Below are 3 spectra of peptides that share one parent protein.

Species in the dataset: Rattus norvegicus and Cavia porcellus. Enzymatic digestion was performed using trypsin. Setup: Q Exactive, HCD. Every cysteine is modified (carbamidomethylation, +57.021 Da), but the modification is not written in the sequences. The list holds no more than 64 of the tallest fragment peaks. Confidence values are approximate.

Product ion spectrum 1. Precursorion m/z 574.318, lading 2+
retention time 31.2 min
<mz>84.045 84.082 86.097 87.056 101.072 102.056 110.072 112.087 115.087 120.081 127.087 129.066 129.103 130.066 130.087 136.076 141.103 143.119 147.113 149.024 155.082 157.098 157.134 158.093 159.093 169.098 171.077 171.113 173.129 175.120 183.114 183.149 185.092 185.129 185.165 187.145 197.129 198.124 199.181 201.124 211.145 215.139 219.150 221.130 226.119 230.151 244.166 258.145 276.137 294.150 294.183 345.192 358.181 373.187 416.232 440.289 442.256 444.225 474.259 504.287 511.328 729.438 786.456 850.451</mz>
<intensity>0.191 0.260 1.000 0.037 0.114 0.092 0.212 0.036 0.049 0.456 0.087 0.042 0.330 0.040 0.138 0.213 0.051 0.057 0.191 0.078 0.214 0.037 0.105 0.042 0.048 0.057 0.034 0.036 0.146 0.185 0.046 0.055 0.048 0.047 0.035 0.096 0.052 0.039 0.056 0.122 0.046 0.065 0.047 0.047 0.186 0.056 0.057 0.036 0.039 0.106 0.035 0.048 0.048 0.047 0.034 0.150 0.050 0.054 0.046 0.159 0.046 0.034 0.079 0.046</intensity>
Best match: ISPGAFAPLM(+15.99)K, almost certain, 98%
Fragment matches: 84.082: imm K-NH3; 86.097: imm L/I; 120.081: imm F; 129.103: y1-H2O; 130.087: y1-NH3; 147.113: y1; 173.129: a2; 183.114: b2-H2O; 201.124: b2; 226.119: int PGA; 230.151: y2-CH4SO; 276.137: y2-H2O; 294.150: y2; 358.181: int PLM(+15.99); 373.187: int PGAF; 440.289: y4-CH4SO; 442.256: y9-CH4SO 2+; 444.225: int PGAFA; 474.259: y9 2+; 504.287: y4; 511.328: y5-CH4SO; 786.456: y8-CH4SO; 850.451: y8

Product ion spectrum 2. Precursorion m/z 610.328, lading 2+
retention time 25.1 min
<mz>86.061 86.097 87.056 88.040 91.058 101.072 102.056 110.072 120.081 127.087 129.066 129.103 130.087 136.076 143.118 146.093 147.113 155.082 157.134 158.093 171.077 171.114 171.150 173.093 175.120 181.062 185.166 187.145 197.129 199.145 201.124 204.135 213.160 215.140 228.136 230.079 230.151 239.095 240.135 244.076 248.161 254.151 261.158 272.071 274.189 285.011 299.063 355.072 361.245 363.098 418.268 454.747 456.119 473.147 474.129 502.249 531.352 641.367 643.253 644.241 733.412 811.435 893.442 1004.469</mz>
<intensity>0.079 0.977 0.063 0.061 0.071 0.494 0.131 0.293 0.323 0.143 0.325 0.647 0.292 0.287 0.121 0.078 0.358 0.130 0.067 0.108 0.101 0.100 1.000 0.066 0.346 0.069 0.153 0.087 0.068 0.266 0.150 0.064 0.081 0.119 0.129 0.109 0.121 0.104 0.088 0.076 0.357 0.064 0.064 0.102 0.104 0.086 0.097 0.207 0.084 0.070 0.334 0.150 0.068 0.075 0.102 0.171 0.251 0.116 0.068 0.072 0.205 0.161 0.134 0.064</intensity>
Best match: VVQCSDLGLTK, almost certain, 99%
Fragment matches: 86.097: imm L/I; 88.040: imm D; 101.072: imm Q; 129.103: y1-H2O; 130.087: y1-NH3; 147.113: y1; 171.150: a2; 199.145: b2; 230.151: y2-H2O; 248.161: y2; 361.245: y3; 363.098: int CSD; 418.268: y4; 502.249: y9-H2O 2+; 531.352: y5; 733.412: y7; 893.442: y8; 1004.469: y9-NH3

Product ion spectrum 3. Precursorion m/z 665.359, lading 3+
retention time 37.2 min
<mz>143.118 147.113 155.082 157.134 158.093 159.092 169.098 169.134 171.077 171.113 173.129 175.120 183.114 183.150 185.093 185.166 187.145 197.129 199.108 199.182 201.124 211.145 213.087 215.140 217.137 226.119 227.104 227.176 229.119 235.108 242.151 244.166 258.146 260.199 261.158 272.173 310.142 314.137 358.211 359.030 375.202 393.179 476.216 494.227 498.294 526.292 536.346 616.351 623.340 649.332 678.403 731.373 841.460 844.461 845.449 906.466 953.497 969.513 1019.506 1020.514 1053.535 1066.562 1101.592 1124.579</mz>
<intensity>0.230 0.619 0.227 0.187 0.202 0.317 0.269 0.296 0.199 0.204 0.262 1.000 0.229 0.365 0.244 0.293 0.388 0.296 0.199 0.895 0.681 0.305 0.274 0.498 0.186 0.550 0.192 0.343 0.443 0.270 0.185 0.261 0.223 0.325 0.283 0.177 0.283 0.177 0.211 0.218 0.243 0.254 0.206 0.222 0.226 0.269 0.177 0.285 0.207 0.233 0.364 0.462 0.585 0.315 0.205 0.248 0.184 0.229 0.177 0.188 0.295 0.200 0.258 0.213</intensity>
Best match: VPTDLPPDTTLLDLQNNK, almost certain, 99%
Fragment matches: 147.113: y1; 169.134: a2; 197.129: b2; 261.158: y2; 375.202: y3; 498.294: a5; 526.292: b5; 616.351: y5; 623.340: b6; 731.373: y6; 844.461: y7; 1019.506: b10-H2O; 1020.514: b10-H2O isotope

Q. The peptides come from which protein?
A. Decorin (Dcn, B5APS7, Cavia porcellus).

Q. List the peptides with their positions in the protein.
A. VVQCSDLGLTK (66-76), VPTDLPPDTTLLDLQNNK (77-94), ISPGAFAPLMK (122-132).

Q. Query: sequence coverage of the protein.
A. Residue count: 40 covered of 361 total (11%).